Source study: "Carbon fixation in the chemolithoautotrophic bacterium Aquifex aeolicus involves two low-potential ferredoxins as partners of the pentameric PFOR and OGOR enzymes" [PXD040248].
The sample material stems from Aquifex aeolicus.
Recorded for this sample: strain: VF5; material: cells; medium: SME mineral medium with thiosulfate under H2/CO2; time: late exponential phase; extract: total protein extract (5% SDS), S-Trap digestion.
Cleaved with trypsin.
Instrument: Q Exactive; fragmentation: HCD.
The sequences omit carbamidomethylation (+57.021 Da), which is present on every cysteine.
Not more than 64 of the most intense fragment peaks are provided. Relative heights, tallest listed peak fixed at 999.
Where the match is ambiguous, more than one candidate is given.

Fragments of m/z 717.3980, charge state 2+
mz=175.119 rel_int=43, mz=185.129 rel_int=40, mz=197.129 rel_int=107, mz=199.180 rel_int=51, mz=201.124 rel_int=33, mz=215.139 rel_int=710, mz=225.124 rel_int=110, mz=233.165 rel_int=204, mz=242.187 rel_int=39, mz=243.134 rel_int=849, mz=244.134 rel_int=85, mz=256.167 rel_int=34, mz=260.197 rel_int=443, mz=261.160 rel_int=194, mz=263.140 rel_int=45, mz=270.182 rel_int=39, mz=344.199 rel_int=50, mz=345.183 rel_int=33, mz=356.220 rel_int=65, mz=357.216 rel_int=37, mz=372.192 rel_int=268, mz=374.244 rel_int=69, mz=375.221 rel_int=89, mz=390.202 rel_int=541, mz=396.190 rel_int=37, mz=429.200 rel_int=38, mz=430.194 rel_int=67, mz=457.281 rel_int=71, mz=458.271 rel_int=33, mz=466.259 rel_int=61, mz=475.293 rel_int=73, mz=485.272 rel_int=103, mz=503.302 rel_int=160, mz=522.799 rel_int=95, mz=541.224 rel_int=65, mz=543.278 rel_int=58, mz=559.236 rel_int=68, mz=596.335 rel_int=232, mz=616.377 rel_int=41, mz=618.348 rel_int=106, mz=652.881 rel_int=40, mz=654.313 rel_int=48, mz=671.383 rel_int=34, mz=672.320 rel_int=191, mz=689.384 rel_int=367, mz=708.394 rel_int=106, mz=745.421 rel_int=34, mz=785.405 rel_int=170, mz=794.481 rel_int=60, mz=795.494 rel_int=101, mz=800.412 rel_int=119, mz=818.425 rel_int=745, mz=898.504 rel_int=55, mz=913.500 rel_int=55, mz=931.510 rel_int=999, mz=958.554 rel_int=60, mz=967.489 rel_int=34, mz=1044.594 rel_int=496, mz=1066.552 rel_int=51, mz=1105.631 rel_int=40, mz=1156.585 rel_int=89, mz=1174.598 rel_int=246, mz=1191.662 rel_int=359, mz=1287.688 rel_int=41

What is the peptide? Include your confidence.
ELFLLEADKDLK (confident, 99%)

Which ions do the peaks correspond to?
215.139: a2; 225.124: b2-H2O; 233.165: int LF-CO; 242.187: y2-H2O; 243.134: b2; 260.197: y2; 261.160: int LF; 356.220: int LLE; 357.216: y3-H2O; 372.192: b3-H2O; 374.244: int LFL; 375.221: y3; 390.202: b3; 429.200: int LEAD; 430.194: int ADKD; 466.259: y8(2+); 485.272: b4-H2O; 522.799: y9(2+); 596.335: y10(2+); 616.377: b5; 618.348: y5; 652.881: y11(2+); 689.384: y6; 708.394: p-H2O(2+); 745.421: b6; 800.412: y7-H2O; 818.425: y7; 913.500: y8-H2O; 931.510: y8; 1044.594: y9; 1156.585: b10-H2O; 1174.598: b10; 1191.662: y10; 1287.688: b11

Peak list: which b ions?
b2, b3, b5, b6, b10 and b11.

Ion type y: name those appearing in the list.
y2, y3, y5, y6, y7, y8, y9, y10 and y11.

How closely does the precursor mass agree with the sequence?
Using the theoretical m/z of 717.3979, one obtains an error of +0.1 ppm.

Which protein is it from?
Uncharacterized protein aq_1163 (aq_1163, O67227), residues 17 to 28.